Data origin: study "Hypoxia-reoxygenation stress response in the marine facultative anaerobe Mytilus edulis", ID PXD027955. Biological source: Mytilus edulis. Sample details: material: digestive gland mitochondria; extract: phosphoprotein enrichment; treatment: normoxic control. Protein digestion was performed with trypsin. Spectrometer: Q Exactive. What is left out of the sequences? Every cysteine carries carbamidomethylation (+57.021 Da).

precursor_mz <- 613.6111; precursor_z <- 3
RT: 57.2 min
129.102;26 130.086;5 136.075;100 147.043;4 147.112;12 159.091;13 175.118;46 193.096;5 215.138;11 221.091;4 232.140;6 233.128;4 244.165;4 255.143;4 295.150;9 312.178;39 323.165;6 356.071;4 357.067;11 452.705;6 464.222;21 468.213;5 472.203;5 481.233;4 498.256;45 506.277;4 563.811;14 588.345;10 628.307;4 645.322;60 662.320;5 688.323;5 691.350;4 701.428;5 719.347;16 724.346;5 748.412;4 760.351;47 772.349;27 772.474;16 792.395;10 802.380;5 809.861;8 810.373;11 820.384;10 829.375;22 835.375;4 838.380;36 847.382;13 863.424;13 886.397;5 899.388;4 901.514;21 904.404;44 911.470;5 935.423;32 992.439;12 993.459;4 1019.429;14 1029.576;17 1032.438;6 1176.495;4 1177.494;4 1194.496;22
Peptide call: YGSRPTGTDGSDFWHR
How sure: very strong
Molecular formula: C80H111N25O26
Error: -0.9 ppm
Matched intensity: 70%
Cleavages seen: 13 of 15
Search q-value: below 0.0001
Order taken from the database: S3-R4, P5-T6
Identified fragments: immonium Y = 136.075 | immonium W = 159.091 | y1 = 175.118 | a2 = 193.096 | b2 = 221.091 | y2-NH3 = 295.150 | y2 = 312.178 | y4^2 = 323.165 | y7^2 = 452.705 | b4 = 464.222 | b9^2 = 468.213 | internal PTGTD = 472.203 | y3-NH3 = 481.233 | y3 = 498.256 | y4 = 645.322 | b6 = 662.320 | a7 = 691.350 | b7 = 719.347 | y5 = 760.351 | b8-H2O = 802.380 | y14^2 = 809.861 | y6-H2O = 829.375 | y15^2 = 838.380 | y6 = 847.382 | y7-H2O = 886.397 | y7 = 904.404 | b9 = 935.423 | b10 = 992.439 | y8 = 1019.429 | b12-H2O = 1176.495 | y10 = 1177.494 | b12 = 1194.496